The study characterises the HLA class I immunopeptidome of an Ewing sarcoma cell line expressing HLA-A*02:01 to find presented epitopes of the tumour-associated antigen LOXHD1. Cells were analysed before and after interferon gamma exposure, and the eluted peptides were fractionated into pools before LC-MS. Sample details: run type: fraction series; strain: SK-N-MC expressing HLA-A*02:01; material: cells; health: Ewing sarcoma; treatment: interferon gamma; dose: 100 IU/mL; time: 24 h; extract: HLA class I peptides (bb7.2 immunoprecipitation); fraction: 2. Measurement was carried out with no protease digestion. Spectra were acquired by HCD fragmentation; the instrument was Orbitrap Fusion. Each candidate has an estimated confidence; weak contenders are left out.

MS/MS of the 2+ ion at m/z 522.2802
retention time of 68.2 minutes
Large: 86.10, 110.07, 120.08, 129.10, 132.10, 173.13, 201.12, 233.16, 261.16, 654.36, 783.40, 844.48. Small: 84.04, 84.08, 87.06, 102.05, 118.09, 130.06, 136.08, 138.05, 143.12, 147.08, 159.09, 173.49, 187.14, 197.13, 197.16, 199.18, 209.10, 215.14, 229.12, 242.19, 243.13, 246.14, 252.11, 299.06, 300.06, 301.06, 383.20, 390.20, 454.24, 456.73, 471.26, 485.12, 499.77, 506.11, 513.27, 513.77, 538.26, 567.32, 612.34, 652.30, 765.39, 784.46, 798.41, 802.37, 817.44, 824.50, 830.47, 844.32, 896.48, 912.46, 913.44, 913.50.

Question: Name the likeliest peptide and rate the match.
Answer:
1. FLESIAHNI - 99%

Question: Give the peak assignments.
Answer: 84.04 (Imm-E-H2O) | 86.10 (Imm-L/I) | 87.06 (Imm-N) | 102.05 (Imm-E) | 110.07 (Imm-H) | 120.08 (Imm-F) | 132.10 (y1) | 173.13 (internal SI-CO) | 201.12 (internal SI) | 209.10 (internal AH) | 215.14 (internal LE-CO) | 229.12 (y2-NH3) | 233.16 (a2) | 243.13 (internal LE) | 246.14 (y2) | 252.11 (internal HN) | 261.16 (b2) | 383.20 (y3) | 390.20 (b3) | 454.24 (y4) | 456.73 (b8^2) | 513.27 (precursor-H2O^2) | 513.77 (precursor-NH3^2) | 567.32 (y5) | 654.36 (y6) | 765.39 (y7-H2O) | 783.40 (y7) | 798.41 (b7) | 896.48 (y8) | 912.46 (b8)

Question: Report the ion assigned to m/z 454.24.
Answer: At m/z 454.24 the ion is y4, which denotes the last 4 residues (AHNI), charge 1+.

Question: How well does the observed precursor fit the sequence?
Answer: Taking 522.2796 as the calculated m/z, the error equals +1.1 ppm.